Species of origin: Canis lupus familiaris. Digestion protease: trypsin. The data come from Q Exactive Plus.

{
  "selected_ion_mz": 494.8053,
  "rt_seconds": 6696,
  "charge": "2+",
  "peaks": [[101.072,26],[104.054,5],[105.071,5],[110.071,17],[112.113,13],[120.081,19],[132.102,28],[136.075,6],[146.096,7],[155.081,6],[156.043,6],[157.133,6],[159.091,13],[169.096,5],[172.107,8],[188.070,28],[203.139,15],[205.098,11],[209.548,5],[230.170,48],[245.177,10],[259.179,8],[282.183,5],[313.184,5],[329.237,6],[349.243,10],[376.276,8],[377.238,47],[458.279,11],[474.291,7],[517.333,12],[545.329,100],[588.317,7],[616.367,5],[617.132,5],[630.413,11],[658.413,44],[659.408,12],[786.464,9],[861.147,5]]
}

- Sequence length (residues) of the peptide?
  Its length is 7 residues.

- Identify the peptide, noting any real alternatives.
  [TMT6plex]-FPALQAL
How sure: 98%

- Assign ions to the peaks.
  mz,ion
101.07,Imm-Q
120.08,Imm-F
132.10,y1+
169.10,internal-PA
203.14,y2+
230.17,cleaved tag
313.18,y3-H2O+
349.24,a1+
377.24,b1+
474.29,b2+
517.33,a3+
545.33,b3+
630.41,a4+
658.41,b4+
786.46,b5+

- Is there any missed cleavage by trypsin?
  Missed sites: 0.

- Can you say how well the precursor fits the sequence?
  m/z calculated: 494.8051. Resulting error: +0.4 ppm.

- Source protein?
  Monocyte differentiation antigen CD14 (CD14, A0A8C0RD82), residues 220 to 226.

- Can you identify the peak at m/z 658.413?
  m/z 658.413, ion b4+, the first 4 residues (FPAL), charge 1+.